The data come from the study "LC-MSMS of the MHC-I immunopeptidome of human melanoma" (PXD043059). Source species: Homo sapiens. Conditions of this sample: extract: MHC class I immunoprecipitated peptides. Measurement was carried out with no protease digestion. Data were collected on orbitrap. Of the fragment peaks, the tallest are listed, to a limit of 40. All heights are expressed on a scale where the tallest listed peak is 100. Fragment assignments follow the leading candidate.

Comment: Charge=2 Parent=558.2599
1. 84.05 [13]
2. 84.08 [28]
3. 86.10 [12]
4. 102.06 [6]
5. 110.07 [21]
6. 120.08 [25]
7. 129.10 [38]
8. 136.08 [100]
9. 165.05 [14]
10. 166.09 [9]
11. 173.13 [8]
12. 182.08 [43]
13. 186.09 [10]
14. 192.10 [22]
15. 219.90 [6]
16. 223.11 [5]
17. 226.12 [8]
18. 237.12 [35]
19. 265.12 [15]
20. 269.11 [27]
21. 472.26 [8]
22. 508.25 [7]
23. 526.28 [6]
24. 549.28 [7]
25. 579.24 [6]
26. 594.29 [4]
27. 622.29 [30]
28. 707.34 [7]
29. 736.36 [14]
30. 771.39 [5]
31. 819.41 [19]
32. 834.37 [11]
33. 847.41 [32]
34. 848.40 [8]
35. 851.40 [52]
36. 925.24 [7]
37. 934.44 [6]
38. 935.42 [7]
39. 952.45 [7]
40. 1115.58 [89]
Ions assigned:
  84.05 imm Q-NH3
  136.08 imm Y
  182.08 y1
  226.12 PQ internal
  237.12 a2
  265.12 b2
  269.11 y2
  508.25 b4
  594.29 a5
  622.29 b5
  819.41 a7
  834.37 y7-NH3
  847.41 b7
  851.40 y7
  934.44 b8
  935.42 y8-NH3
  952.45 y8
Match: YTSRNPQSY 99%
Modified residues: none; Calculated mass: 1114.5043 Da; Share of listed intensity explained: 54%; Species: Homo sapiens; Observed mass: 1114.505 Da; Order taken from the database: S3-R4, P6-Q7